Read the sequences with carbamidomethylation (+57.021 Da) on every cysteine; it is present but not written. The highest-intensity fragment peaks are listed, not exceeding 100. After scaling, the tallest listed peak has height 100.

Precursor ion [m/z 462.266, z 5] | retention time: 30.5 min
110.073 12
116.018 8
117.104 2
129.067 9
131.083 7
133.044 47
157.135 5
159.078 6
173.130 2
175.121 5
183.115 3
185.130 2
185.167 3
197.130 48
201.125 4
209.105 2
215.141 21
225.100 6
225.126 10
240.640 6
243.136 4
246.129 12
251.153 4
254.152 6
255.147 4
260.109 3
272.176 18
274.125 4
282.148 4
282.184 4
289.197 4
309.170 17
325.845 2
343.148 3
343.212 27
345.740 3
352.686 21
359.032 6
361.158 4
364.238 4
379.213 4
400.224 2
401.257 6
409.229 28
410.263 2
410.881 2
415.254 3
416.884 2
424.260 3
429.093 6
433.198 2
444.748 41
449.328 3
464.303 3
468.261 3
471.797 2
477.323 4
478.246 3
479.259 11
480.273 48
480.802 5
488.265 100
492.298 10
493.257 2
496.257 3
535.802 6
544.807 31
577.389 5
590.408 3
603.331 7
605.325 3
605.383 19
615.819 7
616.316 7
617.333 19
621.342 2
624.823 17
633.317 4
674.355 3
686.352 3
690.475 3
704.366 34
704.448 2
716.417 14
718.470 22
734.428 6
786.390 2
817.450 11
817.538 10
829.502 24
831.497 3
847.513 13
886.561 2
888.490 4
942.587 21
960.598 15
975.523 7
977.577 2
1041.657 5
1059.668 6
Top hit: EIGALHLILVCLSALSHHAPR (prob. 99%)
Matched intensity: 79%; Backbone bonds with an ion: 16 of 20; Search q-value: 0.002; Precursor neutral mass: 2306.294 Da; Termini: one end was not made by the enzyme; Residues the ladder does not order: E1-I2, G3-H6
Peak assignments: 175.121 = y1+, 272.176 = y2+, 343.212 = y3+, 480.273 = y4+, 240.640 = y4++, 617.333 = y5+, 309.170 = y5++, 704.366 = y6+, 352.686 = y6++, 817.450 = y7+, 409.229 = y7++, 888.490 = y8+, 444.748 = y8++, 975.523 = y9+, 488.265 = y9++, 325.845 = y9+++, 544.807 = y10++, 624.823 = y11++, 416.884 = y11+++, 674.355 = y12++, 243.136 = b2+, 621.342 = b6+, 734.428 = b7+, 847.513 = b8+, 424.260 = b8++, 960.598 = b9+, 480.802 = b9++, 1059.668 = b10+, 255.147 = y2-NH3+, 686.352 = y6-H2O+, 400.224 = y7-H2O++, 479.259 = y9-H2O++, 535.802 = y10-H2O++, 615.819 = y11-H2O++, 225.126 = b2-H2O+, 282.148 = b3-H2O+, 603.331 = b6-H2O+, 716.417 = b7-H2O+, 829.502 = b8-H2O+, 415.254 = b8-H2O++, 942.587 = b9-H2O+, 471.797 = b9-H2O++, 1041.657 = b10-H2O+, 215.141 = a2+, 129.067 = internal GA, 131.083 = internal SA-CO, 157.135 = internal AL-CO, 159.078 = internal SA, 173.130 = internal LS-CO, 183.115 = internal LS-H2O, 185.130 = internal AL, 201.125 = internal LS, 209.105 = internal HA, 225.100 = internal SH, 246.129 = internal CL-CO, 251.153 = internal LH, 260.109 = internal VC, 274.125 = internal CL, 343.148 = internal CLS-H2O, 361.158 = internal CLS, 364.238 = internal LHL, 379.213 = internal GALH, 433.198 = internal SHHA, 477.323 = internal LHLI, 110.073 = Imm-H, 133.044 = Imm-C(cam), 616.316 = y11-H2O++ isotope

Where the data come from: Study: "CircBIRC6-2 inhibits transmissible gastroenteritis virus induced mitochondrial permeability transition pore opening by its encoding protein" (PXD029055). organism=Sus scrofa domesticus. IPEC-J2 cells transfected with Flag-BIRC6-236aa for 48 h, then infected with TGEV at 1 MOI for 12 h. Lysates immunoprecipitated with anti-Flag or IgG on protein A/G agarose, run on SDS-PAGE, trypsin digested, nanoLC-MS/MS on Orbitrap (DDA). The sample: strain: IPEC-J2; material: cells; genotype: overexpression of Flag-BIRC6-236aa; treatment: TGEV infection; dose: 1 MOI; time: 12 h after infection. Proteins were proteolysed with trypsin. MS/MS on Orbitrap Fusion Lumos, fragmentation by HCD.